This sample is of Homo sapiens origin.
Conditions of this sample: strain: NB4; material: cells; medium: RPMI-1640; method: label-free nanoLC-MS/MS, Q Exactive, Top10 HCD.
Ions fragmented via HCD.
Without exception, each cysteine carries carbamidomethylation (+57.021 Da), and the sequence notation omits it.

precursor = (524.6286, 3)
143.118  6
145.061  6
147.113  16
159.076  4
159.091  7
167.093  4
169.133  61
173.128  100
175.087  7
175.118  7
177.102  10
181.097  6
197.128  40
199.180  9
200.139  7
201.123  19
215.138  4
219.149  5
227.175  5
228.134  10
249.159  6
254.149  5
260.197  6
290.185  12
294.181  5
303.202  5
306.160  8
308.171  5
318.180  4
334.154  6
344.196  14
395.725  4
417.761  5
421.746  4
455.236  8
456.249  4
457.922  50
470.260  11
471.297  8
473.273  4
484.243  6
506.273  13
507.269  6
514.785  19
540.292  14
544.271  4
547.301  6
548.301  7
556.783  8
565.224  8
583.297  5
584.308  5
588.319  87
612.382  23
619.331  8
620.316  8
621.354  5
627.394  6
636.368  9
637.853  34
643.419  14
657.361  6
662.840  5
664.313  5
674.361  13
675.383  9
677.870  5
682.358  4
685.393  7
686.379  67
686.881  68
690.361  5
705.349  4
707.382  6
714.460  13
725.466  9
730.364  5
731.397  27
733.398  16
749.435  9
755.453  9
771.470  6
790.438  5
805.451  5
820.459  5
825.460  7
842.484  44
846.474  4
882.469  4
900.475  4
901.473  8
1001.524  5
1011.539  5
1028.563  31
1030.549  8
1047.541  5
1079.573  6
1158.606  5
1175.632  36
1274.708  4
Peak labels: 147.113: y(1) +K, 260.197: y(2) +L, 471.297: y(4) +PN, 627.394: y(5) +R, 755.453: y(6) +Q, 842.484: y(7) +S, 421.746: y(7)^2+, 1028.563: y(8) +W, 514.785: y(8)^2+, 1175.632: y(9) +F, 588.319: y(9)^2+, 1274.708: y(10) +V, 637.853: y(10)^2+, 686.379: y(11)^2+ +P, 457.922: y(11)^3+, 201.123: b(2) +SI, 825.460: y(7)-NH3, 1011.539: y(8)-NH3, 506.273: y(8)-NH3^2+, 1158.606: y(9)-NH3, 677.870: y(11)-NH3^2+, 173.128: a(2), 169.133: int. PV-CO, 197.128: int. PV, 200.139: int. NL-CO, 228.134: int. NL, 306.160: int. FW-CO, 334.154: int. FW, 344.196: int. PVF, 159.091: imm W, 686.881: y(11)^2+ iso1
Ranked matches:
1. SIPVFWSQRPNLK 99%
Modified residues: none
Chemical formula: C74H114N20O18
Theoretical neutral mass: 1570.8620 Da
Bonds covered: 10 of 12
Species: Homo sapiens
Observed mass: 1570.864 Da